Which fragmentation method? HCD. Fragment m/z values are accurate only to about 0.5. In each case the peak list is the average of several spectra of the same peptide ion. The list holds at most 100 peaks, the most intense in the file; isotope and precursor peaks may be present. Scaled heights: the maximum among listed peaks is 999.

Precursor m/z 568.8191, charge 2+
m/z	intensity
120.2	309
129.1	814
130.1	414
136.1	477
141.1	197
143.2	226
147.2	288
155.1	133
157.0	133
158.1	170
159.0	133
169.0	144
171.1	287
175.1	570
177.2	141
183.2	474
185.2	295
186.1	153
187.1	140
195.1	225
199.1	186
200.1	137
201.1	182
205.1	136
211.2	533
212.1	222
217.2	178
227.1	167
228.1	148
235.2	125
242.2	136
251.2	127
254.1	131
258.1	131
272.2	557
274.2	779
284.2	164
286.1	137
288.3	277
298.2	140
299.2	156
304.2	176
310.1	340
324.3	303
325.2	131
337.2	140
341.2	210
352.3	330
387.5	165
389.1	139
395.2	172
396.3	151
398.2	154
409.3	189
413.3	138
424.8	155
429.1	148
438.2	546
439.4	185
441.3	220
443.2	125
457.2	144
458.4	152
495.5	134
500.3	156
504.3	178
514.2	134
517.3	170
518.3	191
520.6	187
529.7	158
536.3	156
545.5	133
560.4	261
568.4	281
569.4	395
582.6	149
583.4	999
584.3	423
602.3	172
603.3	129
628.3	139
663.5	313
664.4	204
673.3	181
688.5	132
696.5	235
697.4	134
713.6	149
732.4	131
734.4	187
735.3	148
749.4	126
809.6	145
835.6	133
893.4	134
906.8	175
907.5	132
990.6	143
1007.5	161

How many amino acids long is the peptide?
10 amino acid residues.

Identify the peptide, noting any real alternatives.
1) ETPLLPPDVR - high, 99%

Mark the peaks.
  175.1 y1
  274.2 y2
  389.1 y3
  583.4 y5
  696.5 y6
  809.6 y7
  906.8 y8
  1007.5 y9
  441.3 b4
  310.1 b3-H2O
  413.3 a4
  584.3 y5+i
  697.4 y6+i

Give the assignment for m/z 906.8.
m/z 906.8 is y8: the last 8 residues (PLLPPDVR), charge 1+.

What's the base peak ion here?
Ion y5 is the peak at m/z 583.4: the last 5 residues (PPDVR), charge 1+.

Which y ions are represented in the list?
y1, y2, y3, y5, y6, y7, y8 and y9.